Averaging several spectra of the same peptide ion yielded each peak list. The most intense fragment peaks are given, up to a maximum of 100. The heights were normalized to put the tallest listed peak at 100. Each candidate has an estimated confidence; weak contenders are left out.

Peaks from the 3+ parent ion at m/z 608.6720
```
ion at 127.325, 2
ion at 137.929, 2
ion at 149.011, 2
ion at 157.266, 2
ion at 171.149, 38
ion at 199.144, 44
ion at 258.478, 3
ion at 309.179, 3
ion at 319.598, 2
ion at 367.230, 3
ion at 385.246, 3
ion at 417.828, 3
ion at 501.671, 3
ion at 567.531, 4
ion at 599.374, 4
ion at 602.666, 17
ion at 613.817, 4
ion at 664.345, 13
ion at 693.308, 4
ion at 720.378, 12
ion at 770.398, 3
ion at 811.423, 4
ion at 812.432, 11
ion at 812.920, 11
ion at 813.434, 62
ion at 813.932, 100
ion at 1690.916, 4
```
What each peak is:
720.378	y_12(2+)
813.434	y_14(2+) +SV
199.144	b_2 +VV
385.246	b_4 +SV
599.374	b_6 +LT
367.230	b_4-H2O
171.149	a_2
602.666	precursor-H2O(3+)
813.932	y_14(2+)+i
Candidate peptides:
* VVSVLTVLHQDW(+15.99)LNGK (unlikely, 35%)
* VVSVLTVLH(+15.99)QDWLNGK (unlikely, 25%)
The site of the modification is ambiguous.

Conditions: How were the ions fragmented? By HCD.